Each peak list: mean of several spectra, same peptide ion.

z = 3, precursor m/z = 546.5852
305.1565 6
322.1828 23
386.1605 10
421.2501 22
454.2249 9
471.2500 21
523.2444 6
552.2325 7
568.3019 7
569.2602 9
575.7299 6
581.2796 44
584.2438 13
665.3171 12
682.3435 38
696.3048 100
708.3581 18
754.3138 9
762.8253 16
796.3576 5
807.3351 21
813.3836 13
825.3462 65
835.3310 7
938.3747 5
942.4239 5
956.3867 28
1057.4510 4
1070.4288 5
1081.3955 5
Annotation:
y2: 322.1828
y3: 421.2501
y4: 581.2796
y5: 696.3048
y6: 825.3462
y7: 956.3867
y8: 1070.4288
y9(2+): 584.2438
y12(2+): 762.8253
b4: 471.2500
b5: 568.3019
b6: 682.3435
b7: 813.3836
b8: 942.4239
b9: 1057.4510
y2-NH3: 305.1565
y6-H2O: 807.3351
y7-H2O: 938.3747
y9-NH3(2+): 575.7299
y12-NH3(2+): 754.3138
b4-NH3: 454.2249
b6-NH3: 665.3171
b7-NH3: 796.3576
Peptide call: IKDNPNMEDC[Carbamidomethyl]VFR [99%]
PTMs: carbamidomethylation on C10; Formula: C68H108N20O23S2; Monoisotopic mass: 1636.7338 Da; Explained intensity: 88%; Bond coverage: 9 of 12; Order not fixed by the main ion series: K2-N4, F12-R13

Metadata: This sample is of Zea mays origin. Fragmentation mode: CID.